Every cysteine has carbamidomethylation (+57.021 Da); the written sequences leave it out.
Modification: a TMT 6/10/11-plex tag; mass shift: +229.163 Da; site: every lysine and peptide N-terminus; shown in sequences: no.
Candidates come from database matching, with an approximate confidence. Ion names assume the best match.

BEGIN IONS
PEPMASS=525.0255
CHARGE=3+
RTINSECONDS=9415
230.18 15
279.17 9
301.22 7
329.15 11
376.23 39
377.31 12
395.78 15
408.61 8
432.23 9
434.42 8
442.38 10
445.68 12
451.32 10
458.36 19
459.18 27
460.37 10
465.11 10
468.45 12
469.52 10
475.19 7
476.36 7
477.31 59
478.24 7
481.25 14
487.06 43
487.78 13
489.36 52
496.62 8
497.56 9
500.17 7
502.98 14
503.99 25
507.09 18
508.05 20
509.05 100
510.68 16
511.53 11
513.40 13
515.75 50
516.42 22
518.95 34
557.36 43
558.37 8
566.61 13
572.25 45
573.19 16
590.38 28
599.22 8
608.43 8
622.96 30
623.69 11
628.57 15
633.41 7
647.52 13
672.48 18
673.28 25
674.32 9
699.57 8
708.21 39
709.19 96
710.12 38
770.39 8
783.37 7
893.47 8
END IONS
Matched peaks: y(1) (376.23) | y(5)(2+) (509.05) | y(6)(2+) (566.61) | y(7)(2+) (622.96) | b(1) (329.15) | b(2) (442.38) | b(3) (557.36) | b(5) (783.37) | b(7)(2+) (599.22) | a(1) (301.22) | precursor-H2O(3+) (518.95) | y(1) 13C (377.31) | b(3) 13C (558.37)
Likeliest peptide: VLDILGKK
How sure: 0.90
Chemical formula: C65[13C]12H136N13[15N]3O17; Explained intensity: 25%; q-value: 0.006; Protein: Nicotinamide phosphoribosyltransferase (Nampt, Q80Z29)

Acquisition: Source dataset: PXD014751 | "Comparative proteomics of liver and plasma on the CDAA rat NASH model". The sample originates from Rattus norvegicus. The sample: strain: Han Wistar (RjHan:WI); time: 12 weeks on diet; diet: CDAA and CSAA animals mixed in one TMT plex. The protease here was trypsin. Spectra from Orbitrap Fusion Lumos, fragmentation method CID. Low-resolution MS/MS; allow 0.5 m/z on fragment masses.